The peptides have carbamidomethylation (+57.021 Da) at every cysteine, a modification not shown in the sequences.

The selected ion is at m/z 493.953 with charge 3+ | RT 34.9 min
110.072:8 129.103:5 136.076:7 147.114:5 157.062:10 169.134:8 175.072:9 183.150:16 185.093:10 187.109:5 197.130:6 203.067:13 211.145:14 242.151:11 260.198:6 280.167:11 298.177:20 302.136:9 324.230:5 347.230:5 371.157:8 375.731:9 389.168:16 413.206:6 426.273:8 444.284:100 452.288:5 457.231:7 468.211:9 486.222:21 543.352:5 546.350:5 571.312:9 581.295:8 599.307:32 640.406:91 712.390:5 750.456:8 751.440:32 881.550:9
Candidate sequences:
* SDVSPIIQPVPSIK (near certain)
Modified residues: none | Elemental formula: C67H114N16O21 | Calculated mass: 1478.8344 Da | Source protein: Ubiquitin carboxyl-terminal hydrolase 8 (USP8, P40818) | Protein positions: 389-402 | Order not shown by the fragments: S1-D2
Peaks accounted for:
110.072 8 none
129.103 5 y1-H2O
136.076 7 none
147.114 5 y1
157.062 10 none
169.134 8 int. PV-CO
175.072 9 a2
183.150 16 int. PI-CO
185.093 10 int. SP
187.109 5 int. VS
197.130 6 int. PV
203.067 13 b2
211.145 14 int. PI
242.151 11 int. IQ
260.198 6 y2
280.167 11 int. SPI-H2O
298.177 20 int. SPI
302.136 9 b3
324.230 5 int. PII
347.230 5 y3
371.157 8 b4-H2O
375.731 9 y7-H2O++
389.168 16 b4
413.206 6 none
426.273 8 y4-H2O
444.284 100 y4
452.288 5 int. PIIQ
457.231 7 none
468.211 9 b5-H2O
486.222 21 b5
543.352 5 y5
546.350 5 y10++
571.312 9 a6
581.295 8 b6-H2O
599.307 32 b6
640.406 91 y6
712.390 5 b7
750.456 8 y7-H2O
751.440 32 y7-NH3
881.550 9 y8

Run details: Species sampled: Homo sapiens. Digested with trypsin. Method used for fragmentation: HCD.